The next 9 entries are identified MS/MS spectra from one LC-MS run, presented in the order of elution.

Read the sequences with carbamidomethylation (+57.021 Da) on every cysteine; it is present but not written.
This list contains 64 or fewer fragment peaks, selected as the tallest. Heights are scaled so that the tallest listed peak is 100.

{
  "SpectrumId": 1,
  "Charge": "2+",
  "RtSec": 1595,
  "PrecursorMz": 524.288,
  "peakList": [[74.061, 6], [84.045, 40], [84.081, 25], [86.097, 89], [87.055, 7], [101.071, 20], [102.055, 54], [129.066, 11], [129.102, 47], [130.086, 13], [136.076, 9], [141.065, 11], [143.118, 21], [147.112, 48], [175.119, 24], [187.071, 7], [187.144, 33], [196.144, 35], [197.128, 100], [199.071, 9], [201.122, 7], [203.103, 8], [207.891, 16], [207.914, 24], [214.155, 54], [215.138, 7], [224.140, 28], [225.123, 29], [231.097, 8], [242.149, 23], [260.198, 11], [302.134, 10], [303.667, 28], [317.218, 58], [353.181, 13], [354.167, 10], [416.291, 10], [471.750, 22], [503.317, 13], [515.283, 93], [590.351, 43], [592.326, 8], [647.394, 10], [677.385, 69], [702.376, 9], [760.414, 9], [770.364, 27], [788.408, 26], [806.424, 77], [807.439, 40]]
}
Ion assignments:
147.112 y1
260.198 y2
317.218 y3
416.291 y4
503.317 y5
590.351 y6
677.385 y7
806.424 y8
242.149 b2
129.102 y1-H2O
130.086 y1-NH3
788.408 y8-H2O
224.140 b2-H2O
225.123 b2-NH3
353.181 b3-H2O
354.167 b3-NH3
770.364 b8-H2O
101.071 a1
214.155 a2
515.283 precursor-H2O²⁺
84.045 imm E-H2O
84.081 imm K-NH3
86.097 imm L/I
102.055 imm E
Ranked matches:
- QLESSSVGLK - 99%

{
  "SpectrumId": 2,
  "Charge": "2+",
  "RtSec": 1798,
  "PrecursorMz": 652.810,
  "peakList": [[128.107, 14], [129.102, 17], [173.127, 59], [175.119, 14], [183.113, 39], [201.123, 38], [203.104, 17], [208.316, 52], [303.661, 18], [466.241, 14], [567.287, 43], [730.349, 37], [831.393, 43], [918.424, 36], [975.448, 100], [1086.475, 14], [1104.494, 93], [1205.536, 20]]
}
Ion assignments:
175.119 y1
466.241 y4
567.287 y5
730.349 y6
831.393 y7
918.424 y8
975.448 y9
1104.494 y10
1205.536 y11
201.123 b2
1086.475 y10-H2O
183.113 b2-H2O
173.127 a2
Ranked matches:
- VTEGSTYTSFGR - 99%

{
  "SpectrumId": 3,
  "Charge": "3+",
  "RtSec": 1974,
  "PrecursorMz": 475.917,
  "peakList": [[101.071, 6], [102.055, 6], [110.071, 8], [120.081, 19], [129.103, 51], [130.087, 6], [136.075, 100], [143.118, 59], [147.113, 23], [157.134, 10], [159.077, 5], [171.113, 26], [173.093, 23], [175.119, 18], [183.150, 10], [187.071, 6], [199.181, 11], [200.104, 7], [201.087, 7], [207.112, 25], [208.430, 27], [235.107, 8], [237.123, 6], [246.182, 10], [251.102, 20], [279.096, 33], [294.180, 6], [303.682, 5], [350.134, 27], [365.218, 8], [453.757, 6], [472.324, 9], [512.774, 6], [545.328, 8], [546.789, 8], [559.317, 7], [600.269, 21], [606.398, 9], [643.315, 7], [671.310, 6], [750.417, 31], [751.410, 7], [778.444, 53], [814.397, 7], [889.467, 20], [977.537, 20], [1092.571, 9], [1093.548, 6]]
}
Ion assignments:
147.113 y1
294.180 y2
365.218 y3
606.398 y5
778.444 y7
453.757 y8²⁺
977.537 y9
1092.571 y10
546.789 y10²⁺
171.113 b2
129.103 y1-H2O
130.087 y1-NH3
889.467 y8-NH3
143.118 a2
159.077 DA-CO internal
187.071 DA internal
200.104 AQ internal
207.112 AY-CO internal
235.107 AY internal
251.102 YD-CO internal
279.096 YD internal
350.134 AYD internal
101.071 imm Q
120.081 imm F
136.075 imm Y
Ranked matches:
- VAYDAQGDLKAFK - 99%

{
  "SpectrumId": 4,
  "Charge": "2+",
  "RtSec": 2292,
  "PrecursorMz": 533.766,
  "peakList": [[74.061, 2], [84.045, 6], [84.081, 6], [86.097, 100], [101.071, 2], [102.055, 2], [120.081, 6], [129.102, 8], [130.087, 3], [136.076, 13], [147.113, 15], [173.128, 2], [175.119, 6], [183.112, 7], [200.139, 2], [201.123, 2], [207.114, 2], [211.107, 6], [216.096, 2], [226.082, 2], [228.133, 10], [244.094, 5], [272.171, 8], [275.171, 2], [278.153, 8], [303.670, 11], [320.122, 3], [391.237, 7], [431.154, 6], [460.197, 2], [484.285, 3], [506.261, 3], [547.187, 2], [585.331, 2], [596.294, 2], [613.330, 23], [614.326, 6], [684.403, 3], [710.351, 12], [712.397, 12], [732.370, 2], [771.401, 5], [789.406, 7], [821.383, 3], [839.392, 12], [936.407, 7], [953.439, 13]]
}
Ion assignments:
147.113 y1
278.153 y2
391.237 y3
506.261 y4
710.351 y6
839.392 y7
953.439 y8
228.133 b2
129.102 y1-H2O
130.087 y1-NH3
821.383 y7-H2O
936.407 y8-NH3
211.107 b2-NH3
200.139 a2
216.096 NE-CO internal
226.082 NE-H2O internal
244.094 NE internal
320.122 GFD internal
84.045 imm E-H2O
84.081 imm K-NH3
86.097 imm L/I
102.055 imm E
120.081 imm F
Ranked matches:
- INEGFDLMK - 99%

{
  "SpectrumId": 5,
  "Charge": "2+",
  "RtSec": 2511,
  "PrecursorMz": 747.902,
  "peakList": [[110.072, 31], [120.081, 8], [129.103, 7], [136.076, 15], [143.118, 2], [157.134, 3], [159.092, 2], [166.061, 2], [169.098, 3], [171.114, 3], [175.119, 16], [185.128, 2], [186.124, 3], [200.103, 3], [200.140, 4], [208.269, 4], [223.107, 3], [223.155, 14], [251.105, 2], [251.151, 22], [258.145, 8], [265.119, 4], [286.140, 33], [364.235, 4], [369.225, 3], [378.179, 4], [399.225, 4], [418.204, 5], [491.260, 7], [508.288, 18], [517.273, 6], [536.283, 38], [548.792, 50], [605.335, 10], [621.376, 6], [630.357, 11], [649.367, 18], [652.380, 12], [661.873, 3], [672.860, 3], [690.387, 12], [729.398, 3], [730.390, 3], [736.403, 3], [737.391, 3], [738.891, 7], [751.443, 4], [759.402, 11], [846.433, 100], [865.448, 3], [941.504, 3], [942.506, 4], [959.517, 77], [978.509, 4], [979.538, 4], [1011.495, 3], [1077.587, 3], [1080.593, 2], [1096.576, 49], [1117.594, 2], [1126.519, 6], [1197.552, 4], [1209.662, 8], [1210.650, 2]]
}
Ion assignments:
175.119 y1
418.204 y3
517.273 y4
630.357 y5
759.402 y6
846.433 y7
959.517 y8
1096.576 y9
548.792 y9²⁺
1209.662 y10
605.335 y10²⁺
661.873 y11²⁺
690.387 y12²⁺
286.140 b3
399.225 b4
536.283 b5
649.367 b6
736.403 b7
865.448 b8
1077.587 b10
941.504 y8-H2O
258.145 a3
508.288 a5
621.376 a6
738.891 precursor-H2O²⁺
143.118 GL-CO internal
171.114 GL internal
223.155 LH-CO internal
251.151 LH internal
364.235 LLH internal
110.072 imm H
Ranked matches:
- DGLLHISEIVNER - 99%

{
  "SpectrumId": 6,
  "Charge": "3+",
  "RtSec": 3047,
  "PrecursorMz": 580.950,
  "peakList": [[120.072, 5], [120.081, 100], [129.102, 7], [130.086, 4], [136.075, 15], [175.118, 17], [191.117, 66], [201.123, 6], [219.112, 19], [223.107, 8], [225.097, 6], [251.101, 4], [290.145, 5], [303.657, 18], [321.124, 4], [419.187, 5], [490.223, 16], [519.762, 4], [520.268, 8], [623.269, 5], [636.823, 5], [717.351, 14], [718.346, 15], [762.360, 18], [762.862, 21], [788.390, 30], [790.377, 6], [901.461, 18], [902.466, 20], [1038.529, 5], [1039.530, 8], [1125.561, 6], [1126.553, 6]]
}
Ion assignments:
175.118 y1
290.145 y2
419.187 y3
490.223 y4
717.351 y6
788.390 y7
1038.529 y9
1125.561 y10
636.823 y11²⁺
718.346 y12²⁺
219.112 b2
191.117 a2
223.107 SY-CO internal
225.097 SH internal
251.101 SY internal
120.081 imm F
136.075 imm Y
Ranked matches:
- AFSYFSHLANIAEDR - 99%

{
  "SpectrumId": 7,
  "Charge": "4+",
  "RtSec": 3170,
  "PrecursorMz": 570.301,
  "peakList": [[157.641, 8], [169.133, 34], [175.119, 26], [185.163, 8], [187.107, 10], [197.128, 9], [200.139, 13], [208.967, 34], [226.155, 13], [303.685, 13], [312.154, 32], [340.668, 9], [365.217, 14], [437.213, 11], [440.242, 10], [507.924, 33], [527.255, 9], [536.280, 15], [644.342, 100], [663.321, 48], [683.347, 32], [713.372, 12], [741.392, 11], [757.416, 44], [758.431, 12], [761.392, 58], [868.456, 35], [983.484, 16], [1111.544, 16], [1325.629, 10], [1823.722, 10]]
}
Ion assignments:
175.119 y1
437.213 y3
536.280 y4
683.347 y5
868.456 y7
983.484 y8
1325.629 y11
663.321 y11²⁺
761.392 y13²⁺
507.924 y13³⁺
644.342 b6
757.416 b7
527.255 b5-H2O
169.133 PV-CO internal
197.128 PV internal
226.155 PK internal
312.154 PVD internal
Ranked matches:
- FGPKDVIPVDINDGKFVFDR - 90%

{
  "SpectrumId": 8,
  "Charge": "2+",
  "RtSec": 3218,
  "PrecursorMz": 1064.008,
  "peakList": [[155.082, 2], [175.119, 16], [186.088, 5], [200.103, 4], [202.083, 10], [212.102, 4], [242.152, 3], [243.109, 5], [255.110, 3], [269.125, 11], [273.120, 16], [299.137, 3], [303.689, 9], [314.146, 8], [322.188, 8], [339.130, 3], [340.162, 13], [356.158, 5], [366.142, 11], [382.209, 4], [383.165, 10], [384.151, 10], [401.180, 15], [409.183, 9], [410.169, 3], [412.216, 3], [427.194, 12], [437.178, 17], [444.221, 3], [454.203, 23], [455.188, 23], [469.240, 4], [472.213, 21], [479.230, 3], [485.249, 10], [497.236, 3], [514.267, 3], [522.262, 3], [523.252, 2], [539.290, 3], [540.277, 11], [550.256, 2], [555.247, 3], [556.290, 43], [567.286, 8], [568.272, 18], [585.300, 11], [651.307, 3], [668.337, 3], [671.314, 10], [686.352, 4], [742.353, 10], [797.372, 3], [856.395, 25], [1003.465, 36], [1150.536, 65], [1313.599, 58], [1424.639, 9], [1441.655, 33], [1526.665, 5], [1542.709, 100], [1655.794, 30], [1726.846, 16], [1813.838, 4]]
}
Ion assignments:
175.119 y1
322.188 y2
485.249 y3
556.290 y4
671.314 y5
742.353 y6
856.395 y7
1003.465 y8
1150.536 y9
1313.599 y10
1441.655 y11
1542.709 y12
1655.794 y13
1726.846 y14
1813.838 y15
200.103 b3
314.146 b4
401.180 b5
472.213 b6
585.300 b7
686.352 b8
1424.639 y11-NH3
383.165 b5-H2O
384.151 b5-NH3
454.203 b6-H2O
455.188 b6-NH3
567.286 b7-H2O
568.272 b7-NH3
668.337 b8-H2O
797.372 b9-NH3
444.221 a6
186.088 AN internal
202.083 NS internal
243.109 GAN internal
255.110 ANS-H2O internal
273.120 ANS internal
Ranked matches:
- AGANSAITQYFFNADAYFR - 99%

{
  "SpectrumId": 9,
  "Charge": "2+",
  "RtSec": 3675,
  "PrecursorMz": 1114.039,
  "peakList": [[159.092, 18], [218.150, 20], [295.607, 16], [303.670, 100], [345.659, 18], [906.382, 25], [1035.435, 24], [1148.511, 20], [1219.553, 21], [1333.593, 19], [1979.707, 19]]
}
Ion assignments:
218.150 y2
906.382 b8
1035.435 b9
1148.511 b10
1219.553 b11
1333.593 b12
159.092 imm W
Ranked matches:
- TAREEGFDEIANWFETLAK - 90%

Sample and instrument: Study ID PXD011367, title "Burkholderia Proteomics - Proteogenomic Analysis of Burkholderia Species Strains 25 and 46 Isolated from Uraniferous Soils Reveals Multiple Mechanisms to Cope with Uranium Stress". In terms of species, the sample is from Burkholderia sp. H5.7(2011). Cell pellets lysed in SDS buffer with freeze-thaw and bead beating; SDS-PAGE lanes cut into four sections, in-gel trypsin digestion; nanoLC C18 60 min gradient, Q Exactive HF data-dependent MS/MS; three technical replicates. Sample conditions: strain: SRS-46; genome: SAMN08567954; material: cells; treatment: untreated (no uranium); dose: 0 µM uranium; time: 1 day; medium: 4 M medium with 0.04% yeast extract. enzyme=trypsin.